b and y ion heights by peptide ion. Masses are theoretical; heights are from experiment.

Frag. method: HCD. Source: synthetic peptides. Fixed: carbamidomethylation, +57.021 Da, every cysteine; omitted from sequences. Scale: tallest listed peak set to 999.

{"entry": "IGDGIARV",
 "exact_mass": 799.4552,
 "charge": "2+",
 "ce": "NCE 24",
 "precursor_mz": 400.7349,
 "mass_to_charge": [171.113, 274.187, 286.140, 342.195, 343.161, 345.224, 456.245, 458.309, 515.330, 630.357, 687.378],
 "i": [190, 20, 80, 20, 40, 170, 20, 50, 220, 420, 999],
 "label": ["b(2)", "y(2)", "b(3)", "b(7)(2+)", "b(4)", "y(3)", "b(5)", "y(4)", "y(5)", "y(6)", "y(7)"]}

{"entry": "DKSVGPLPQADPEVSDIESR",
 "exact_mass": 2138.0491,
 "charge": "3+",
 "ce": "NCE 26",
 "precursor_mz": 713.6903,
 "mass_to_charge": [244.129, 262.151, 331.161, 391.194, 403.206, 430.230, 461.753, 487.251, 497.272, 504.278, 516.254, 554.785, 573.767, 603.312, 619.305, 667.833, 697.388, 706.337, 717.367, 721.842, 778.384, 794.441, 805.405, 826.910, 855.421, 922.499, 934.448, 948.471, 993.536, 1031.500, 1108.563, 1146.527, 1217.564, 1334.659],
 "i": [50, 60, 20, 60, 20, 100, 50, 50, 60, 90, 999, 80, 80, 30, 110, 70, 450, 509, 80, 509, 30, 20, 310, 20, 90, 70, 110, 10, 80, 639, 500, 130, 90, 40],
 "label": ["b(2)", "y(2)", "b(3)", "y(3)", "y(7)(2+)", "b(4)", "b(9)(2+)", "b(5)", "b(10)(2+)", "y(4)", "y(9)(2+)", "b(11)(2+)", "y(10)(2+)", "b(12)(2+)", "y(5)", "b(13)(2+)", "b(7)", "y(6)", "b(14)(2+)", "y(13)(2+)", "y(14)(2+)", "b(8)", "y(7)", "y(15)(2+)", "y(16)(2+)", "b(9)", "y(8)", "y(18)(2+)", "b(10)", "y(9)", "b(11)", "y(10)", "y(11)", "b(13)"]}

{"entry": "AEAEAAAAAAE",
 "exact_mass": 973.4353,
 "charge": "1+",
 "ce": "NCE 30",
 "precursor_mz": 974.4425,
 "mass_to_charge": [148.060, 201.087, 219.098, 272.124, 290.135, 361.172, 401.167, 432.209, 472.204, 543.241, 614.278, 685.315, 756.352],
 "i": [70, 390, 90, 899, 70, 50, 300, 50, 470, 829, 999, 759, 270],
 "label": ["y(1)", "b(2)", "y(2)", "b(3)", "y(3)", "y(4)", "b(4)", "y(5)", "b(5)", "b(6)", "b(7)", "b(8)", "b(9)"]}

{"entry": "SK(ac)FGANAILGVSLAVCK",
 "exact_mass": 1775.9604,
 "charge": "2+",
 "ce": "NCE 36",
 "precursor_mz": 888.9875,
 "mass_to_charge": [147.113, 258.145, 307.143, 405.213, 406.212, 477.249, 590.333, 677.365, 718.352, 776.433, 833.455, 946.539, 1059.623, 1130.660, 1244.703, 1372.762],
 "i": [160, 999, 919, 240, 290, 380, 160, 340, 90, 70, 420, 440, 210, 210, 60, 70],
 "label": ["y(1)", "b(2)", "y(2)", "b(3)", "y(3)", "y(4)", "y(5)", "y(6)", "b(7)", "y(7)", "y(8)", "y(9)", "y(10)", "y(11)", "y(12)", "y(14)"]}